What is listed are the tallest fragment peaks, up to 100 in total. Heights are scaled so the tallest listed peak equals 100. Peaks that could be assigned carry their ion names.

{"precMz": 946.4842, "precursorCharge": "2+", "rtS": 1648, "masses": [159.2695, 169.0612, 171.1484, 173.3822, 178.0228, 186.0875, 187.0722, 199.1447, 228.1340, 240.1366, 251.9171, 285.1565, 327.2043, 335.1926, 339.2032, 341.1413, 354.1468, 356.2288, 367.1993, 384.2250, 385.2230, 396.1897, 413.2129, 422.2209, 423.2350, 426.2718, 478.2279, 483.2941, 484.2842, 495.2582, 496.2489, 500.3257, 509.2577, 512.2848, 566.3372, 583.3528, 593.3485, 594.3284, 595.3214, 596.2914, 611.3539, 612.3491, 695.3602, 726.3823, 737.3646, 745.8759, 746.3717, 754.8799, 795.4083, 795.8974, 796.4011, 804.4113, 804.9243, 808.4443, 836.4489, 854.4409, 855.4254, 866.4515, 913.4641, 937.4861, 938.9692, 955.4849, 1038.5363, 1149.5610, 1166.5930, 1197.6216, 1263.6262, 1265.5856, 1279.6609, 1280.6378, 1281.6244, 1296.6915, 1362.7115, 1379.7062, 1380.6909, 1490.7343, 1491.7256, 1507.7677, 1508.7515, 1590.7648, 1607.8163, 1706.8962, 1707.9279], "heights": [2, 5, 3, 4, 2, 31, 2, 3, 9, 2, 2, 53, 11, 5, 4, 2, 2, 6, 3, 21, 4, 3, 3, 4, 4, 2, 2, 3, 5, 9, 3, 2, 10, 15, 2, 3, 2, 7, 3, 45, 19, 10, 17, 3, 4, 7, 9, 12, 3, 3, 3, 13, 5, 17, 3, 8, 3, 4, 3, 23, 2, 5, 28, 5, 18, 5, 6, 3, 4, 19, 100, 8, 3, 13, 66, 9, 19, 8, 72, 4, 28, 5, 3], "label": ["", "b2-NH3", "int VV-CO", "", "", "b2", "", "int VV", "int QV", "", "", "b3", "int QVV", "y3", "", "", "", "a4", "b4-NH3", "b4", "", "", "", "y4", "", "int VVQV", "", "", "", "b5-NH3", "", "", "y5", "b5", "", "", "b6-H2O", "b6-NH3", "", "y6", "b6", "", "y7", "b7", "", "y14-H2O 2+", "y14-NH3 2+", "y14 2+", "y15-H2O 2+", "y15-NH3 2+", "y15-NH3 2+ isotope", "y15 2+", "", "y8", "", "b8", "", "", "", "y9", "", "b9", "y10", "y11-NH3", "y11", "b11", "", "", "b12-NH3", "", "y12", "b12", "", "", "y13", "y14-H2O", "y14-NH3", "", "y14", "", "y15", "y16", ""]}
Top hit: GQVVQVN(+0.98)QTELVSSSSTK (confidence 0.99)
Modifications: deamidation on N7
Molecular formula: C78H134N22O32
Calculated mass: 1890.9535 Da
Explained intensity: 83%
Cleavages seen: 14 of 17
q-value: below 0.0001
Stretches of unproven order: G1-Q2, S16-K18

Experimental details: The sample was taken from Ferrimicrobium acidiphilum DSM 19497. Sample conditions: strain: DSM 19497; material: cells. Cleavage enzyme: trypsin. Spectra were recorded on Orbitrap Fusion using HCD fragmentation.